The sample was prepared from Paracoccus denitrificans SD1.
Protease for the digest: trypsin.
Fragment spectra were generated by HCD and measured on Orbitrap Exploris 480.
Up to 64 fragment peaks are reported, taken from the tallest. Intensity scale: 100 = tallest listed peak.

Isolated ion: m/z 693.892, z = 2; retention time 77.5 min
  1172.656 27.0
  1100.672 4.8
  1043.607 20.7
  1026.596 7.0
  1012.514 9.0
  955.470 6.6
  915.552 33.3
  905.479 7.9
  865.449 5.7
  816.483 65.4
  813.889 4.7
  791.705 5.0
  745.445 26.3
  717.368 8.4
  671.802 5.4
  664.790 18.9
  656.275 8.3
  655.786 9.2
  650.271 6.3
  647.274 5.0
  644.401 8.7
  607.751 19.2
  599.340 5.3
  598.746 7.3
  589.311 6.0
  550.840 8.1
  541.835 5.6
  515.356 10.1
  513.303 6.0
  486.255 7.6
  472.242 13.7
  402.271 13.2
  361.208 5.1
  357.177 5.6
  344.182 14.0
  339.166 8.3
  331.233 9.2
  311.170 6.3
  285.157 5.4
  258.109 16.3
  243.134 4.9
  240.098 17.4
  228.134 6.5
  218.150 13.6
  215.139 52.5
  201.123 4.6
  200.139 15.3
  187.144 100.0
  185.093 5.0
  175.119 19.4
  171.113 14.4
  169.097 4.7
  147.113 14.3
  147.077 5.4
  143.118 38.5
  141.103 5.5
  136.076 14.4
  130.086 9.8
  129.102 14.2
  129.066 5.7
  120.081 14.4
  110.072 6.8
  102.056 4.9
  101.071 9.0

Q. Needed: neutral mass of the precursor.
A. Taking the proton mass 1.00728 off the m/z and then multiplying by 2 gives 1385.769 Da.

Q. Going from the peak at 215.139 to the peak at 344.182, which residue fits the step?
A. A residue mass of 129.043, that of glutamate (E), matches the observed gap of 129.043.

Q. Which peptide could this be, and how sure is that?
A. TLEQVATEIALAK (almost certain)

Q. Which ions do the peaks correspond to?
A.
101.071: immonium Q
102.056: immonium E
129.102: y1-H2O
130.086: y1-NH3
143.118: int(VA-CO)
147.113: y1
171.113: int(VA)
187.144: a2
200.139: y2-H2O
201.123: y2-NH3
215.139: b2
218.150: y2
228.134: int(QV)
240.098: int(EQ-H2O)
243.134: int(LE)
258.109: int(EQ)
331.233: y3
339.166: int(EQV-H2O)
344.182: b3
357.177: int(EQV)
402.271: y4
472.242: b4
513.303: y10-H2O(2+)
515.356: y5
644.401: y6
745.445: y7
816.483: y8
915.552: y9
1043.607: y10
1172.656: y11

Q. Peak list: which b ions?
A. b2, b3 and b4.